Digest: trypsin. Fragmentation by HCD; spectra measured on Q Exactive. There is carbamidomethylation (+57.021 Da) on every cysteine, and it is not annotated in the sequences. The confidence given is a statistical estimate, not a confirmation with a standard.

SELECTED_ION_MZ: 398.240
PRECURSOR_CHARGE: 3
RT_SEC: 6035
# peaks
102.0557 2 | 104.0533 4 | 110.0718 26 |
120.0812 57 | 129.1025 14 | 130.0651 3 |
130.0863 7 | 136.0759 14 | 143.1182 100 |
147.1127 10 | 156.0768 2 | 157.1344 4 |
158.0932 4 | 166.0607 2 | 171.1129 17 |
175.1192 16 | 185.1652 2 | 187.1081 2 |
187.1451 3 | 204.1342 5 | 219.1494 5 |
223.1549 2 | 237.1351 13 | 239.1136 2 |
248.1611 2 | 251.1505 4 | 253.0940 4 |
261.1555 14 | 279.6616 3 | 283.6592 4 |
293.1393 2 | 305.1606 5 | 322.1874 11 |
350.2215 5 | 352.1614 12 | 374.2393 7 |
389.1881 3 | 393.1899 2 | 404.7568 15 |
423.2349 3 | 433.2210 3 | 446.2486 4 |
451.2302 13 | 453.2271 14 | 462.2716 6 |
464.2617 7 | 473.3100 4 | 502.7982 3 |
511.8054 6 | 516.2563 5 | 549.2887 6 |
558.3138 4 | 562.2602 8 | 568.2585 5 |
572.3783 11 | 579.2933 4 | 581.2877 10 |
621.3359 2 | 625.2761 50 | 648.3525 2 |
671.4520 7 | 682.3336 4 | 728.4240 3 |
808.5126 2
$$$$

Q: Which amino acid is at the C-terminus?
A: K, that is, lysine.

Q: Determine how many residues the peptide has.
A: Residues: 12.

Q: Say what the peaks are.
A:
- y1 +K, 147.1127
- y2 +G, 204.1342
- y3 +G, 261.1555
- y4 +I, 374.2393
- y5 +V, 473.3100
- y6 +V, 572.3783
- y7 +V, 671.4520
- y8 +H, 808.5126
- y8++, 404.7568
- y9++ +D, 462.2716
- y10++ +V, 511.8054
- b2 +GI, 171.1129
- b6, 621.3359
- y1-H2O, 129.1025
- y1-NH3, 130.0863
- y2-NH3, 187.1081
- y10-H2O++, 502.7982
- a2, 143.1182
- HV internal, 237.1351
- DH internal, 253.0940
- VDH internal, 352.1614
- VDHV internal, 451.2302
- immonium H, 110.0718

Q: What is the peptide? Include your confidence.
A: GIVDHVVVIGGK (99%)

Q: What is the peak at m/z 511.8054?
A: m/z 511.8054 is y10++: the last 10 residues (VDHVVVIGGK), charge 2+.

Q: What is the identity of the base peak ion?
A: m/z 143.1182, ion a2, the first 2 residues (GI), charge 1+, minus CO.

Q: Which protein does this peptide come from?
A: Transmembrane protein 177 (TMEM177, A0A8V0Z1I4, Gallus gallus), residues 119 to 130.

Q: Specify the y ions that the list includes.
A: y1, y2, y3, y4, y5, y6, y7, y8, y9 and y10.